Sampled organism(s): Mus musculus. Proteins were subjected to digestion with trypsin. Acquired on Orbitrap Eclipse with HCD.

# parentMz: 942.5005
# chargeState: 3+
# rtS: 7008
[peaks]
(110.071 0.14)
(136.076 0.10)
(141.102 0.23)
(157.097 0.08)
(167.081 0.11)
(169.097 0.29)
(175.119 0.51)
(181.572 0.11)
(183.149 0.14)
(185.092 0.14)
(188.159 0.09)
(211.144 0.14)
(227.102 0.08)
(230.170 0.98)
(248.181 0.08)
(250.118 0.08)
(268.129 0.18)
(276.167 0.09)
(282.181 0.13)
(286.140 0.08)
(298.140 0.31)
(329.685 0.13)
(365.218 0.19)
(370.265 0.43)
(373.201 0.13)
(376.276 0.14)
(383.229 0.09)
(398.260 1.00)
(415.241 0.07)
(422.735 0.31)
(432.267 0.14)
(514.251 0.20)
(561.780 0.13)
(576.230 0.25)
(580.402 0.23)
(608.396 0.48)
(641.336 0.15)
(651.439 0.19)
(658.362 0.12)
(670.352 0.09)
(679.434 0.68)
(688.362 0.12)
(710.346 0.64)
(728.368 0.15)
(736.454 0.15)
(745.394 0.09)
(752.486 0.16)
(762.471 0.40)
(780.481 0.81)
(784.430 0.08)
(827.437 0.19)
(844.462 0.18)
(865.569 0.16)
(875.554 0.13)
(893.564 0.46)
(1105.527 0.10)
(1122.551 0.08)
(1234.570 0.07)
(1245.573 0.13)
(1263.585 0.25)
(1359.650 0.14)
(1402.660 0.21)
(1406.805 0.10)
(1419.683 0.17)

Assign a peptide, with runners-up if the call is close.
1. [+229.1629]-PAPLATLPSTLDPAEYDVSPETRR | 99%

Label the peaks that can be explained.
- Y immonium, 136.076
- int AP-CO, 141.102
- int PS-CO, 157.097
- int PS-H2O, 167.081
- int AP, 169.097
- y_1, 175.119
- int PL-CO, 183.149
- int PS, 185.092
- int PL, 211.144
- int PE, 227.102
- tag ion, 230.170
- int PST-H2O, 268.129
- int APL, 282.181
- int PST, 286.140
- int PAE, 298.140
- y_5 2+, 329.685
- a_2, 370.265
- y_6 2+, 373.201
- int PLAT, 383.229
- b_2, 398.260
- y_3-NH3, 415.241
- y_7 2+, 422.735
- y_3, 432.267
- int PSTLD, 514.251
- y_9 2+, 561.780
- int PAEYD, 576.230
- a_4, 580.402
- b_4, 608.396
- y_5-NH3, 641.336
- a_5, 651.439
- y_5, 658.362
- b_5, 679.434
- y_12 2+, 710.346
- y_6-NH3, 728.368
- y_6, 745.394
- a_6, 752.486
- b_6-H2O, 762.471
- b_6, 780.481
- y_7-NH3, 827.437
- y_7, 844.462
- a_7, 865.569
- b_7-H2O, 875.554
- b_7, 893.564
- y_9-NH3, 1105.527
- y_9, 1122.551
- y_10-NH3, 1234.570
- y_12-NH3, 1402.660
- b_12, 1406.805
- y_12, 1419.683

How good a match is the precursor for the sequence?
Expected m/z 942.5009; deviation -0.5 ppm.

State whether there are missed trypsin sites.
1, located after R23.

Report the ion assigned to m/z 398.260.
Assignment for m/z 398.260: b_2, i.e. the first 2 residues (PA), charge 1+.

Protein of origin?
NADH dehydrogenase [ubiquinone] 1 beta subcomplex subunit 4 (Ndufb4, Q9CQC7), residues 8 to 31.